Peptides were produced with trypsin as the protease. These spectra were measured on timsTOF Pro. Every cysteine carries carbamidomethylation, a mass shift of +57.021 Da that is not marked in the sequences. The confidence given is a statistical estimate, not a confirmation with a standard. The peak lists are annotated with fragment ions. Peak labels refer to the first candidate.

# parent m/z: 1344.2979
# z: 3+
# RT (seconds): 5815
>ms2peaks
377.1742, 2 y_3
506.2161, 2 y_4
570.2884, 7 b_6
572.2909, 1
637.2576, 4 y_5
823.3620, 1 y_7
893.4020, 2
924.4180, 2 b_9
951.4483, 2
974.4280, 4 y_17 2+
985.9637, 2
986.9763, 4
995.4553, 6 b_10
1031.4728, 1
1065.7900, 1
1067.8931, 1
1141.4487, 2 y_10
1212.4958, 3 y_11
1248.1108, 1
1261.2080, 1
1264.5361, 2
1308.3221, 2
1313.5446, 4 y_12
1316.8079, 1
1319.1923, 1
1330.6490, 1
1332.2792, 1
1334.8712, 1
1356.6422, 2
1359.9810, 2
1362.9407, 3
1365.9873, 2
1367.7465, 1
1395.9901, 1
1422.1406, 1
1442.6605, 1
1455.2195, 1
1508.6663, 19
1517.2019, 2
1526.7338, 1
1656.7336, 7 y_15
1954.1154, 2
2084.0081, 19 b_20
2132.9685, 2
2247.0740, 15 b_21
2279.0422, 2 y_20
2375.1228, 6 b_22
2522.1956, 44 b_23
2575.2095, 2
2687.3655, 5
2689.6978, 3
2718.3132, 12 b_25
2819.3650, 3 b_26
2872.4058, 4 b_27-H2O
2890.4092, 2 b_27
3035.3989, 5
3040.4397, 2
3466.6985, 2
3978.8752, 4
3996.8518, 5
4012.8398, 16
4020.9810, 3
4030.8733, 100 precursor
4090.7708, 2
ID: LLGGNDPPCAPVESTPFFAIYQFPVTACGTSVMEDSR, 90%
Formula: C178H268N44O57S3 | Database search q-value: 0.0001 | Neutral mass: 4029.872 Da